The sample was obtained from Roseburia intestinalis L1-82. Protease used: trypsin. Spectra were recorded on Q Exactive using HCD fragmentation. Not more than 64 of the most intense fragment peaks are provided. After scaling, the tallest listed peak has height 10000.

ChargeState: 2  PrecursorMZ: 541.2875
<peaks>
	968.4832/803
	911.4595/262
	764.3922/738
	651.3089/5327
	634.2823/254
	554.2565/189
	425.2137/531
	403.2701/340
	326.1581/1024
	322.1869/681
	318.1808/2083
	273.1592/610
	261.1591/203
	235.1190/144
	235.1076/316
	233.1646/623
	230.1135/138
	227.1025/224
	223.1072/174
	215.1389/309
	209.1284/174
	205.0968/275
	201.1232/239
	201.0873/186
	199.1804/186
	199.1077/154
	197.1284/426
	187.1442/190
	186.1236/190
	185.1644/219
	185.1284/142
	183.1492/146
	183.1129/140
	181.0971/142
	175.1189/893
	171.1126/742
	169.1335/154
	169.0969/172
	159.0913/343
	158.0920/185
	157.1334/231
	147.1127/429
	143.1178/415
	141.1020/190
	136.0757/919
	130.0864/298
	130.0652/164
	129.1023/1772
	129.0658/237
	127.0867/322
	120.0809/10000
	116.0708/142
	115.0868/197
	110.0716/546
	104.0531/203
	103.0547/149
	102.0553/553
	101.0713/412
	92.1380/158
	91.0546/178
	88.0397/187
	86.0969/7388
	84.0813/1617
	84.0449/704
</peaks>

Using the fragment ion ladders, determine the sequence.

Since the precursor at m/z 541.2875 has charge 2+, its neutral mass is 1080.560 Da.

y fragments, read from the C-terminus, starting with one water and one proton (19.018):
y1 175.1189: +156.1011 = R
y3 425.2137: +250.0948 = possibly S + Y (order not shown)
y4 554.2565: +129.0428 = E
y5 651.3089: +97.0524 = P
y6 764.3922: +113.0833 = L/I
y7 911.4595: +147.0673 = F
y8 968.4832: +57.0237 = G
MH+ - last y ion: 113.08 = L/I

We read the b series from the N-terminus, starting from a proton (1.007):
b2 171.1126: +170.1053 = possibly A + V, or G + L/I (order not shown)
b3 318.1808: +147.0682 = F

That gives LGFLPE<250.0948>R; these steps do not settle the rest. L is written for L/I.

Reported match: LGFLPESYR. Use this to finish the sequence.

250.0948 Da is SY, whose residues add up to 250.095.
The peptide's calculated mass is 1080.560 Da.

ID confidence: 0.99
Fragment matches:
* 84.0449 = immonium E-H2O
* 86.0969 = immonium L/I
* 102.0553 = immonium E
* 120.0809 = immonium F
* 136.0757 = immonium Y
* 143.1178 = a2
* 158.0920 = y1-NH3
* 171.1126 = b2
* 175.1189 = y1
* 199.1077 = internal PE-CO
* 205.0968 = internal GF
* 227.1025 = internal PE
* 233.1646 = internal FL-CO
* 261.1591 = internal FL
* 318.1808 = b3
* 326.1581 = y5++
* 425.2137 = y3
* 554.2565 = y4
* 634.2823 = y5-NH3
* 651.3089 = y5
* 764.3922 = y6
* 911.4595 = y7
* 968.4832 = y8